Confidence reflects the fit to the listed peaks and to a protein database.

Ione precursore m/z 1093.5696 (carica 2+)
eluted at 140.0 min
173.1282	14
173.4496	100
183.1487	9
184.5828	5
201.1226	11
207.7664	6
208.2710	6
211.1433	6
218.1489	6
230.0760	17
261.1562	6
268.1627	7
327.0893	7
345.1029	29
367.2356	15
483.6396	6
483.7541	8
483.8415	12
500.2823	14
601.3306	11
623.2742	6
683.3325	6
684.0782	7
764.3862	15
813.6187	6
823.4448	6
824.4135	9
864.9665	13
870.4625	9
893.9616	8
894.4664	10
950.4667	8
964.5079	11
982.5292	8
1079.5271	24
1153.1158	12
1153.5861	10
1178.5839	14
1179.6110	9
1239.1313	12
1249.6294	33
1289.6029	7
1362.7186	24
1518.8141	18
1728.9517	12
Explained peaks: 173.13 is int SI-CO | 183.15 is int LP-CO | 201.12 is int SI | 211.14 is int LP | 230.08 is b2 | 268.16 is int PIG | 327.09 is b3-H2O | 345.10 is b3 | 367.24 is int PIGV | 500.28 is y4 | 601.33 is y5 | 764.39 is y6 | 824.41 is b8 | 864.97 is y16(2+) | 964.51 is y8 | 1079.53 is y9 | 1178.58 is y10 | 1249.63 is y11 | 1362.72 is y12 | 1518.81 is y14 | 1728.95 is y16
Top hit: NDDLPIGVIAVDSIYTPVER
How sure: 0.99
Modifications: none | Molecular formula: C97H156N24O33 | Theoretical neutral mass: 2185.1267 Da | Precursor neutral mass: 2185.125 Da

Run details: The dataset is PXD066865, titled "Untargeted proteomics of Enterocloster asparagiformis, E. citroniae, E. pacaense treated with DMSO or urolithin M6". Protease: trypsin. The mass spectrometer was Orbitrap Fusion.